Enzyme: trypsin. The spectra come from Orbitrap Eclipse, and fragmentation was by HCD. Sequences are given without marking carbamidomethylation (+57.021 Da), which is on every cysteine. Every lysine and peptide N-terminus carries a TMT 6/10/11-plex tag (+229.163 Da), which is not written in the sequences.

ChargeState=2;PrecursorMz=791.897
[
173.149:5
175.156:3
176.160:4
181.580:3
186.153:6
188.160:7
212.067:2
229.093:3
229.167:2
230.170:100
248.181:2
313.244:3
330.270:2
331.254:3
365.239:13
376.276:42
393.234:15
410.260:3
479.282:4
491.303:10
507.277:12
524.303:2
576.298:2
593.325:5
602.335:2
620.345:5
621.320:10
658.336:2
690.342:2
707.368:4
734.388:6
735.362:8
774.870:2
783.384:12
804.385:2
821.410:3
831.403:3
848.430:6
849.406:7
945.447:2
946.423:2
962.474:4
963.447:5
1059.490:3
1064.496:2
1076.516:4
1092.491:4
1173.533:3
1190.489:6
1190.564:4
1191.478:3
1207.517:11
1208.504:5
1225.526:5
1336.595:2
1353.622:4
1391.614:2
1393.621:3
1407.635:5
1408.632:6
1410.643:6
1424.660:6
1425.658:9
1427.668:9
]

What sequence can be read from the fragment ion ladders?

The uncharged mass of the precursor at m/z 791.897 (2+) is 1581.779 Da.

y series (read from the C-terminus; start 19.018, water plus a proton):
y1 376.276: +357.258 = K(+229.16)
y2 491.303: +115.027 = D
y3 620.345: +129.042 = E
y4 734.388: +114.043 = N
y5 848.430: +114.042 = N
y6 962.474: +114.044 = N
y7 1076.516: +114.042 = N
y8 1190.564: +114.048 = N
Taking the last y ion from MH+ leaves 392.22 = Y with the terminal +229.16

The b ladder begins at 1.007 (a proton) and is read from the N-terminus:
b1 393.234: +392.227 = Y with the terminal +229.16
b2 507.277: +114.043 = N
b3 621.320: +114.043 = N
b4 735.362: +114.042 = N
b5 849.406: +114.044 = N
b6 963.447: +114.041 = N
b7 1092.491: +129.044 = E
b8 1207.517: +115.026 = D
MH+ - H2O - last b ion: 357.26 = K(+229.16)

The spectrum is assigned to YNNNNNEDK, calculated mass 1581.779 Da.

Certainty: almost certain
Fragment assignments: 230.170 = intact tag, 376.276 = y1, 393.234 = b1, 365.239 = a1, 507.277 = b2, 783.384 = precursor-NH3++, 1207.517 = b8, 491.303 = y2, 621.320 = b3, 735.362 = b4, 849.406 = b5, 848.430 = y5, 734.388 = y4, 1190.489 = b8-NH3, 620.345 = y3, 593.325 = a3, 963.447 = b6, 1092.491 = b7, 707.368 = a4, 962.474 = y6, 479.282 = a2, 1076.516 = y7, 1190.564 = y8, 1173.533 = y8-NH3, 821.410 = a5, 1059.490 = y7-NH3, 229.093 = internal NN, 602.335 = y3-H2O, 945.447 = b6-H2O, 946.423 = b6-NH3, 1064.496 = a7